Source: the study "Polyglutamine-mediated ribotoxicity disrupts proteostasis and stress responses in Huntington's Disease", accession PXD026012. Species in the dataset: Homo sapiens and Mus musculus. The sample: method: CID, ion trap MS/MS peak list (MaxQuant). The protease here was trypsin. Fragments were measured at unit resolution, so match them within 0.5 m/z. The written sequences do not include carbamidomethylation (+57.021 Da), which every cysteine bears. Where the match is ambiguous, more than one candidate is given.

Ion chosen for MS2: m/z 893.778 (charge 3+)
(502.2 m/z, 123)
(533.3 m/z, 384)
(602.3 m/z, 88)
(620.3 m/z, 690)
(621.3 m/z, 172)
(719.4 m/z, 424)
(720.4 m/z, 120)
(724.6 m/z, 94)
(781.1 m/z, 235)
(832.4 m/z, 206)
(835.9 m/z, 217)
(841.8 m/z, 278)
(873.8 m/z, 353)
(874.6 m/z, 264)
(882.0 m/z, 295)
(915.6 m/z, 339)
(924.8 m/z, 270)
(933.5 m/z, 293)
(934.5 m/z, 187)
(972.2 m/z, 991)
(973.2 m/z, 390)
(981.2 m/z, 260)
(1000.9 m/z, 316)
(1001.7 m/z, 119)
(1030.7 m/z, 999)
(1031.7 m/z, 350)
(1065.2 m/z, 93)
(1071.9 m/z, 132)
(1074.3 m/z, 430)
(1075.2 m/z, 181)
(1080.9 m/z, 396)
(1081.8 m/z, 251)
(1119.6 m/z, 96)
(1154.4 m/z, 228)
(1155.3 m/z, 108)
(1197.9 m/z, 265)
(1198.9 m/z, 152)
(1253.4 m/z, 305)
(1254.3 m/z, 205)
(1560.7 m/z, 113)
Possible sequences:
1. [Carbamyl]-NQSFCPTVNLDKLWTLVSEQTR: more likely than not
Assignments:
502.2  b4-H2O+
533.3  y4+
602.3  y5-H2O+
620.3  y5+
621.3  y5+ 13C
719.4  y6+
720.4  y6+ 13C
724.6  b12++
781.1  b13++
832.4  y7+
841.8  y21+++
873.8  b14++
915.6  b15-H2O++
924.8  b15++
933.5  y8+
934.5  y8+ 13C
972.2  b16-H2O++
981.2  b16++
1000.9  y17++
1030.7  b17++
1065.2  b18-H2O++
1074.3  b18++
1080.9  y18++
1119.6  y9+
1154.4  y19++
1197.9  y20++
1253.4  b21++
1560.7  b13+